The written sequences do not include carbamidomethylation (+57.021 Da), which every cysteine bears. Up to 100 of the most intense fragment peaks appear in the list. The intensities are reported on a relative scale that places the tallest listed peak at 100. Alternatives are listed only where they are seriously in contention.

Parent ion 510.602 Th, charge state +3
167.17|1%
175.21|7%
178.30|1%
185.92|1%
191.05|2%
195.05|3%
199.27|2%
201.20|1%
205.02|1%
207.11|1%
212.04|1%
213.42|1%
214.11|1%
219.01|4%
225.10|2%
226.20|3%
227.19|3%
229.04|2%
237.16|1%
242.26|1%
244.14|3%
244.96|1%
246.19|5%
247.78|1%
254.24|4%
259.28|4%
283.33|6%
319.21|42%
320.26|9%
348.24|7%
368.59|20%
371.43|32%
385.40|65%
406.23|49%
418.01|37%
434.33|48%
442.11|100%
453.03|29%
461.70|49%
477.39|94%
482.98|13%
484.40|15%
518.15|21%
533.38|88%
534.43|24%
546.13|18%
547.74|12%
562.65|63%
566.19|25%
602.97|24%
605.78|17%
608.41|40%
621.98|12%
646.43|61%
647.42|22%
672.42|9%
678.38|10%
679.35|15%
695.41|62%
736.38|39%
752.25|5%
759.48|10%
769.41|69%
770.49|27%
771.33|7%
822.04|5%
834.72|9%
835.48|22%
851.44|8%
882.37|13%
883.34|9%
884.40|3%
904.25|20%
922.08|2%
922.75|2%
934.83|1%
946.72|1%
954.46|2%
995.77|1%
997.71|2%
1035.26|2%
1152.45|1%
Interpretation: [Delta:H(2)C(2)]-LGANAILGVSMACAR
Est. probability: 70%
Neutral mass: 1528.784 Da
Peak identities:
* 175.21 = y1
* 246.19 = y2
* 406.23 = y3
* 477.39 = y4
* 608.41 = y5
* 695.41 = y6
* 348.24 = y6^2+
* 851.44 = y8
* 482.98 = y9^2+
* 566.19 = b6
* 679.35 = b7
* 736.38 = b8
* 368.59 = b8^2+
* 835.48 = b9
* 922.75 = b10
* 461.70 = b10^2+
* 562.65 = b12^2+
* 678.38 = b14^2+
* 453.03 = b10-18^2+ or b5

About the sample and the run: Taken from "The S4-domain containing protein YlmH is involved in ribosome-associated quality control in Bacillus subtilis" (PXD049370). Sample: Bacillus subtilis subsp. subtilis str. 168. Sample conditions: strain: 168; material: cells; medium: LB; extract: anti-FLAG affinity pull-down, in-gel tryptic digest. Cleavage enzyme: trypsin. Analysis was carried out on Q Exactive Plus. Fragment m/z values are accurate only to about 0.5.